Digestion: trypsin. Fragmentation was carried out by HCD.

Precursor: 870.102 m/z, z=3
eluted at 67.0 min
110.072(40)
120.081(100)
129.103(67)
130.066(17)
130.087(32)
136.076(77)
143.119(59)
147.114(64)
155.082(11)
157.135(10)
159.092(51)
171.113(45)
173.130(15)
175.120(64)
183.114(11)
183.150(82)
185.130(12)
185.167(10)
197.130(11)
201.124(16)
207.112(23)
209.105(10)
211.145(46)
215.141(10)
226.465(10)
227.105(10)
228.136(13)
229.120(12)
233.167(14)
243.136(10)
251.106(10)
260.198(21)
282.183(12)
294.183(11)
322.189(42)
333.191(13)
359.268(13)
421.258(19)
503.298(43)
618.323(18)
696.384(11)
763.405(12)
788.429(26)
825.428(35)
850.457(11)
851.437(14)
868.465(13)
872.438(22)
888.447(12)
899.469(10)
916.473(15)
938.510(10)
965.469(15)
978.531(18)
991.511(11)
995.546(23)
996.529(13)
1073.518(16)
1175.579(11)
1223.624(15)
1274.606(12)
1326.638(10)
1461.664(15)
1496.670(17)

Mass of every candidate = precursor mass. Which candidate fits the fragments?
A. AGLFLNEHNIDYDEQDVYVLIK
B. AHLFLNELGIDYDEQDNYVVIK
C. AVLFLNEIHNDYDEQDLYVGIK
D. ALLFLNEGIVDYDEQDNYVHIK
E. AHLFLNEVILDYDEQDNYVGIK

B - AHLFLNELGIDYDEQDNYVVIK.

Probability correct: 99%
Marked peaks: imm(H) = 110.07; imm(F) = 120.08; y1-H2O = 129.10; y1-NH3 = 130.09; imm(Y) = 136.08; y1 = 147.11; b2 = 209.11; y2 = 260.20; b3 = 322.19; y3 = 359.27; b6 = 696.38; b7 = 825.43; b8 = 938.51; y8 = 978.53; b9 = 995.55